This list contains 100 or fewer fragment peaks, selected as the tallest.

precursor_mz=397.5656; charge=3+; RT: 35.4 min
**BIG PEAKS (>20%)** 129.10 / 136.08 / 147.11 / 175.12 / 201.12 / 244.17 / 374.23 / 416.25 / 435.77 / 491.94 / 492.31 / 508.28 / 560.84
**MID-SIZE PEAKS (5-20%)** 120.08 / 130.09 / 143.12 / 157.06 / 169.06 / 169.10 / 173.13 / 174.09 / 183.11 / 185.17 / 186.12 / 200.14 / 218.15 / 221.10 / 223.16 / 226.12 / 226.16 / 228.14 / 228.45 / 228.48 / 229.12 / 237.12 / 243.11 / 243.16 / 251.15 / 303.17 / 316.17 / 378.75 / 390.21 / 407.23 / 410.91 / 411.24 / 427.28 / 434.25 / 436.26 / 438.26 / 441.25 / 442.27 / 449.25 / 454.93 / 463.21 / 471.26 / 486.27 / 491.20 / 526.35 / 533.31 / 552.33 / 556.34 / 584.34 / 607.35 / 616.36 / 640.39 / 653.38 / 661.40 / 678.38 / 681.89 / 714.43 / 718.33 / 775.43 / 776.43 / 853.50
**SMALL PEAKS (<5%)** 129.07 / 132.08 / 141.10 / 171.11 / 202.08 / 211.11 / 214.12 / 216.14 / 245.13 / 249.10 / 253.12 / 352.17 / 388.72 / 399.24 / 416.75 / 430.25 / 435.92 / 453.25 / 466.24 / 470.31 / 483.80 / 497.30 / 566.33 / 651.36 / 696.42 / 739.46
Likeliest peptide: SSKIPAVTYPK [confident]
Share of listed intensity explained: 34% | Backbone bonds with an ion: 9 of 10 | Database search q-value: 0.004 | Source protein: tRNA methyltransferase 10 homolog C (TRMT10C, Q7L0Y3) | Residues the ladder does not order: S2-K3
Peak identities:
y1 +K: 147.11
y2 +P: 244.17
y3 +Y: 407.23
y4 +T: 508.28
y5 +V: 607.35
y6 +A: 678.38
y7 +P: 775.43
y10^2 +SKI: 552.33
b3 +SSK: 303.17
b4 +I: 416.25
b6 +PA: 584.34
y1-H2O: 129.10
y1-NH3: 130.09
y2-H2O: 226.16
b2-H2O: 157.06
b6-H2O: 566.33
a6: 556.34
imm(Y): 136.08

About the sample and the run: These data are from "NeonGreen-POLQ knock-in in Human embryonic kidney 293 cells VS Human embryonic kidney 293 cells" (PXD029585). Sampled organism(s): Homo sapiens. Sample conditions: strain: HEK-293T; material: nuclear extract; extract: mNeonGreen-Trap immunoprecipitation. The peptides result from digestion with trypsin. Instrument: Orbitrap Exploris 480 (fragmentation by HCD).